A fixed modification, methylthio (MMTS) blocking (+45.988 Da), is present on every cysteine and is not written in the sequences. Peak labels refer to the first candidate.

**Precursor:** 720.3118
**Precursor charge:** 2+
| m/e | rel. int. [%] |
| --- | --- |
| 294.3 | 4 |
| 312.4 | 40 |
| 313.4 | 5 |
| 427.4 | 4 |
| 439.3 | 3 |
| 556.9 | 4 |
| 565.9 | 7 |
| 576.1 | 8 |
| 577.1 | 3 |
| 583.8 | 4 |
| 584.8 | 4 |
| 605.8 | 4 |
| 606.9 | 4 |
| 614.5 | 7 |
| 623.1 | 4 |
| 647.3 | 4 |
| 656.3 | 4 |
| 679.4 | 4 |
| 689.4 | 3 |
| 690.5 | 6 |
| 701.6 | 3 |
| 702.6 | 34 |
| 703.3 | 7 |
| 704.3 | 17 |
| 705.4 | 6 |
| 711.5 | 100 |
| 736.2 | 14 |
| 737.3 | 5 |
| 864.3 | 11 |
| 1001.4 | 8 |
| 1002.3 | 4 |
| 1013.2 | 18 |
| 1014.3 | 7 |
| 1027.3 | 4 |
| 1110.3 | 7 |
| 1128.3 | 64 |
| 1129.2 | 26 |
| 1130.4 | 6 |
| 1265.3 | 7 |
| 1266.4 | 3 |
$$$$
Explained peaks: 312.4 y2, 679.4 y5, 736.2 y6, 864.3 y7, 1001.4 y8, 565.9 y9 2+, 623.1 y10 2+, 576.1 b5, 704.3 b6, 1013.2 b9, 1128.3 b10, 1265.3 b11, 1110.3 b10-H2O, 711.5 p-H2O 2+, 577.1 b5 isotope, 705.4 b6 isotope, 737.3 y6 isotope, 1002.3 y8 isotope, 1014.3 b9 isotope, 1129.2 b10 isotope, 1266.4 b11 isotope
Peptide call: GHDEHKGHDDHR
Estimated probability: 0.99
PTMs: none; Precursor error: +0.3 ppm; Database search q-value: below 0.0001; Protein match: Uncharacterized protein (BEMITA_LOCUS13451, A0A9P0AID0); Residues: 28-39; Protein's organism: Bemisia tabaci; Measured neutral mass: 1438.609 Da

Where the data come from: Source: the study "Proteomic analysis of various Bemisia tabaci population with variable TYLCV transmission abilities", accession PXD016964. The sample comes from Bemisia tabaci. Sample conditions: material: whole adult insects; medium: cotton seedlings. Proteolysis: trypsin. What were the spectra measured on? LTQ Orbitrap Velos. Fragment m/z values are accurate only to about 0.5.